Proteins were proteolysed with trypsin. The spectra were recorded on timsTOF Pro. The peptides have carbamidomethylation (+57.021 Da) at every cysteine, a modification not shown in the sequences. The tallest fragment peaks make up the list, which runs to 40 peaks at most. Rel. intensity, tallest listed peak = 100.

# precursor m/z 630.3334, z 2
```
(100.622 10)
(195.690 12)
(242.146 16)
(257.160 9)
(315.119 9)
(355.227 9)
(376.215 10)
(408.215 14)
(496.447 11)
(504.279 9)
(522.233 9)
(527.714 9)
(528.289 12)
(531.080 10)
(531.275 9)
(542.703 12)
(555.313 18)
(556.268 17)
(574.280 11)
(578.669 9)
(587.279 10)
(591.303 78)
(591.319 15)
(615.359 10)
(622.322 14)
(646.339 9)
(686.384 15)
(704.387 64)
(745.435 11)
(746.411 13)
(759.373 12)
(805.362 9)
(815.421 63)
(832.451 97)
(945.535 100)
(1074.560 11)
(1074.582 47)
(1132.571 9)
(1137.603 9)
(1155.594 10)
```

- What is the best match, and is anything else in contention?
  NAELQISQTQK
Probability correct: 0.99
Not ruled out: none close

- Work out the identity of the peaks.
  257.16  y2-H2O
376.22  y3
408.22  y7-NH3^2
504.28  y4
556.27  b5
574.28  y5-NH3
591.30  y5
686.38  y6-H2O
704.39  y6
815.42  y7-NH3
832.45  y7
945.54  y8
1074.58  y9